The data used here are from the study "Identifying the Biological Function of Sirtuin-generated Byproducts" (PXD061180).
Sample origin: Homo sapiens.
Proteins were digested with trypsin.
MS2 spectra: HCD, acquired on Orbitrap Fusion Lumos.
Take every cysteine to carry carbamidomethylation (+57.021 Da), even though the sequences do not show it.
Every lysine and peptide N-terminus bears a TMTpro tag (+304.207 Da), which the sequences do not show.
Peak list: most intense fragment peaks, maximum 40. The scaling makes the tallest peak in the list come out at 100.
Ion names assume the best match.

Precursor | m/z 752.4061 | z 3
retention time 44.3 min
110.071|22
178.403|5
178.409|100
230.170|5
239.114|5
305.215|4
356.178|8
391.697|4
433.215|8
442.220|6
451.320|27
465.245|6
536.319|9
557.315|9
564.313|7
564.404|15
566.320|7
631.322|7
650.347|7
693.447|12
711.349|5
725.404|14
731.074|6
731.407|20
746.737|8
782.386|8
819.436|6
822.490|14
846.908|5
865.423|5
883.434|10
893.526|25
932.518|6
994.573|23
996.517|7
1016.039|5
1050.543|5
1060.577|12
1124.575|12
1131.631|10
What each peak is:
451.32: y1+ +K
564.40: y2+ +I
693.45: y3+ +E
822.49: y4+ +E
893.53: y5+ +A
994.57: y6+ +T
1131.63: y7+ +H
566.32: y7++
465.25: b1+ +C
564.31: b2+ +V
711.35: b3+ +M[+15.9949]
782.39: b4+ +A
883.43: b5+ +T
996.52: b6+ +L
1124.58: b7+ +Q
631.32: b8++ +H
557.32: y7-H2O++
819.44: b5-CH4SO+
865.42: b5-H2O+
932.52: b6-CH4SO+
1060.58: b7-CH4SO+
536.32: a2+
731.07: precursor-CH4SO+++
746.74: precursor-NH3+++
239.11: int HT
110.07: imm(H)
305.22: whole tag
Candidate: CVM[+15.9949]ATLQHTAEEIK [99%]
Modifications: oxidation on M3; Chemical formula: C84[13C]14H165N21[15N]4O30S2; Calculated mass: 2254.1947 Da; Precursor mass error: +0.8 ppm; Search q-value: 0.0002; Taxon: Homo sapiens; Measured neutral mass: 2254.196 Da